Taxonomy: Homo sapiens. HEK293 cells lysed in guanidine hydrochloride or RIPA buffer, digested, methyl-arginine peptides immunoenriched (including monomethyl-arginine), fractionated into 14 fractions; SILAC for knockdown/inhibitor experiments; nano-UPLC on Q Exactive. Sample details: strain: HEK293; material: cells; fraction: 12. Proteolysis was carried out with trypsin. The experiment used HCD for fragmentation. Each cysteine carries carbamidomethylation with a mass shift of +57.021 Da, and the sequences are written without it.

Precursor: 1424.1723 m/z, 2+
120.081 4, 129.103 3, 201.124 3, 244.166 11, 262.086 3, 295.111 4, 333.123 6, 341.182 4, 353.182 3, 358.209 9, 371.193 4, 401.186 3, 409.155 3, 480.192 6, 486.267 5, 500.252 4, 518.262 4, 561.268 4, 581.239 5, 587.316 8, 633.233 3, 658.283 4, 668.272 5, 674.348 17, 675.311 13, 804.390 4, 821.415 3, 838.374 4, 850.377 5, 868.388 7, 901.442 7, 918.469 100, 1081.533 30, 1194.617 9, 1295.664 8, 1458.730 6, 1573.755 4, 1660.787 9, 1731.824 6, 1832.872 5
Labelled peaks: y2 244.166, y3 358.209, y4 486.267, y5 587.316, y6 674.348, y7 821.415, y8 918.469, y9 1081.533, y10 1194.617, y11 1295.664, y12 1458.730, y13 1573.755, y14 1660.787, y15 1731.824, y16 1832.872, b2 201.124, b8 868.388, y1-H2O 129.103, y3-NH3 341.182, y7-NH3 804.390, y8-NH3 901.442, b4-H2O 371.193, b5-H2O 518.262, b8-H2O 850.377, internal M(+15.99)N 262.086, internal FM(+15.99) 295.111, internal M(+15.99)NA 333.123, internal FM(+15.99)N 409.155, internal FM(+15.99)NA 480.192, internal PFSTQ 561.268, internal PFSTQN 675.311, immonium F 120.081
Peptide: SLSTFM(+15.99)NAFTASDYTLYPFSTQNPK - 0.99
Modified residues: oxidation on M6
Matched intensity: 91%
Protein: Presequence protease, mitochondrial (PITRM1, Q5JRX3)
Residues: 130-154
Protein's organism: Homo sapiens
Measured neutral mass: 2846.330 Da
Residues the ladder does not order: S1-L2, S3-A8, P24-K25